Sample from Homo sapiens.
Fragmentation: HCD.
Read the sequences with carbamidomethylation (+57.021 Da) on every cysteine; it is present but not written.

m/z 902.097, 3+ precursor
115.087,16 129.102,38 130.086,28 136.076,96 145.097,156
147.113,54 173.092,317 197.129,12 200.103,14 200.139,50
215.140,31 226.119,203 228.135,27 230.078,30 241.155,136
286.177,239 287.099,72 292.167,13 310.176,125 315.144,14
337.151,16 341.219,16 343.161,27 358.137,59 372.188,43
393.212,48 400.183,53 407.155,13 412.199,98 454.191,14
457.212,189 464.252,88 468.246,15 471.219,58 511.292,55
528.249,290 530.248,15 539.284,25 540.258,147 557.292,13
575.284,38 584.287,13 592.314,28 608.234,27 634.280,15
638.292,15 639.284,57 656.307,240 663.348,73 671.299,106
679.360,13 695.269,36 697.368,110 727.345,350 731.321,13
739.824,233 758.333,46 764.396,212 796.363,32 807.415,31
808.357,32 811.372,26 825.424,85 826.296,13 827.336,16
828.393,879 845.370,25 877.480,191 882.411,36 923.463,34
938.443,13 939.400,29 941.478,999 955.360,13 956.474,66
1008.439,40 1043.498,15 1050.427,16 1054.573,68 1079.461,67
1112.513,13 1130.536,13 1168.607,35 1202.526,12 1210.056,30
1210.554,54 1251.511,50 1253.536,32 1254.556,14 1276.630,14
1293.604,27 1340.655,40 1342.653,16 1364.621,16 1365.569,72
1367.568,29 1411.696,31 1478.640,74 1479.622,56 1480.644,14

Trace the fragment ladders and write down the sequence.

The neutral mass of the precursor (m/z 902.097, 3+) is 2703.269 Da.

Series: y; read from: C-terminus; start: water plus a proton (19.018):
y1 147.113: +128.095 = K
y2 310.176: +163.063 = Y
y3 457.212: +147.036 = M(+15.99)
y4 528.249: +71.037 = A
y5 656.307: +128.058 = Q
y6 727.345: +71.038 = A
y7 828.393: +101.048 = T
y8 941.478: +113.085 = L/I
y10 1168.607: +227.129 = a gap that fits A + R, or L/I + N, or Q + V (order open)
y12 1340.655: +172.048 = a gap that fits D + G (order open)
y13 1411.696: +71.041 = A
The whole peptide (MH+) lies 1292.58 above the last y ion, matching a gap (residues unknown)

Series: b; read from: N-terminus; start: a proton (1.007):
b2 173.092: +172.085 = a gap that fits A + T (order open)
b3 286.177: +113.085 = L/I
b5 511.292: +225.115 = a gap that fits P + Q (order open)
b6 697.368: +186.076 = W
b7 825.424: +128.056 = Q
b8 956.474: +131.050 = M
b9 1043.498: +87.024 = S
b10 1130.536: +87.038 = S
b11 1293.604: +163.068 = Y
b12 1364.621: +71.017 = A

These steps get as far as <172.085>L<225.115>WQMSSYA<172.048><227.129>LTAQAM(ox)YK, leaving the gaps open. Read L as L or I.

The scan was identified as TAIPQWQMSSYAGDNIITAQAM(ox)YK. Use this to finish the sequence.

- TA: calculated 172.085, observed 172.085
- PQ: calculated 225.111, observed 225.115
- GD: calculated 172.048, observed 172.048
- NI: calculated 227.127, observed 227.129
Peptide mass: 2703.267 Da (calculated).

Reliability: high
Ion assignments: y1-H2O (129.102), y1-NH3 (130.086), immonium Y (136.076), a2 (145.097), y1 (147.113), b2 (173.092), IT-H2O internal (197.129), AQ internal (200.103), NI-CO internal (200.139), IT internal (215.140), PQ internal (226.119), NI internal (228.135), DN internal (230.078), b3 (286.177), GDN internal (287.099), y2-H2O (292.167), y2 (310.176), QW internal (315.144), NII internal (341.219), DNI internal (343.161), AGDN internal (358.137), TAQA internal (372.188), y3-CH4SO (393.212), GDNI internal (400.183), YAGD internal (407.155), PQW internal (412.199), y3 (457.212), y4-CH4SO (464.252), b5 (511.292), y4 (528.249), PQWQ internal (540.258), y5-CH4SO (592.314), y5-NH3 (639.284), y5 (656.307), y6-CH4SO (663.348), PQWQM internal (671.299), b6-H2O (679.360), b6 (697.368), y6 (727.345), PQWQMS internal (758.333), y7-CH4SO (764.396), b7-H2O (807.415), y7-NH3 (811.372), b7 (825.424), y7 (828.393), y8-CH4SO (877.480), y8-H2O (923.463), y8 (941.478), b8 (956.474), b9 (1043.498), b10-H2O (1112.513), b10 (1130.536), y10 (1168.607), y21^2+ (1210.056), y21^2+ iso1 (1210.554), b11 (1293.604), y12 (1340.655), b12 (1364.621), y13 (1411.696)